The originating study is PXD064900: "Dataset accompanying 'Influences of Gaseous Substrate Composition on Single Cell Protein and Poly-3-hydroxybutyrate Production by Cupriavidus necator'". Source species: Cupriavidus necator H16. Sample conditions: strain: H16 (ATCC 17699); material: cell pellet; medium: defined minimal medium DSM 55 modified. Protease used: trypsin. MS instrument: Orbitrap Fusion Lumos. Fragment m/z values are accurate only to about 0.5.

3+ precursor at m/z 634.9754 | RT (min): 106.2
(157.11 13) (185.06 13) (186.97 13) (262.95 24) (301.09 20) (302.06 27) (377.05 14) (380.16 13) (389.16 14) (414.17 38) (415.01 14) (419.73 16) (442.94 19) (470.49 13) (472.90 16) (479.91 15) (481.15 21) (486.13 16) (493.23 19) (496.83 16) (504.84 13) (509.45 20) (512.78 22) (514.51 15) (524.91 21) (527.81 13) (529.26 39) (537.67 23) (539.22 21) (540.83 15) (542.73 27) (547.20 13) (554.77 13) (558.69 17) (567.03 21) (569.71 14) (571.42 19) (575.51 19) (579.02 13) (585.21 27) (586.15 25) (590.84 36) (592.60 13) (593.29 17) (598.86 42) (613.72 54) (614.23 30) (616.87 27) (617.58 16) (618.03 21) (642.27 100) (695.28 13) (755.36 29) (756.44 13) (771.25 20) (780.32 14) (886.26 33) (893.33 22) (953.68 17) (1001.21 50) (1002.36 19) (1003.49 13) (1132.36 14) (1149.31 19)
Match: DVRDVADDDM[Oxidation]ILDIGPK (confidence 99%)
Error: +0.2 ppm
Matched intensity: 34%
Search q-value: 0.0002
Protein match: Phosphoglycerate kinase, plasmid (cbbKP, P50320)
Position in protein: 298-314
Precursor neutral mass: 1901.904 Da
Stretches of unproven order: D1-D4, A6-D7, G15-K17
Interpreted peaks: 186.97 is a2, 301.09 is y3, 414.17 is y4, 415.01 is y4 M+1, 486.13 is b4, 509.45 is y9^2, 529.26 is y5, 567.03 is y10^2, 585.21 is b5, 642.27 is y6, 755.36 is y7, 756.44 is y7 M+1, 771.25 is b7, 886.26 is b8, 1001.21 is b9, 1002.36 is b9 M+1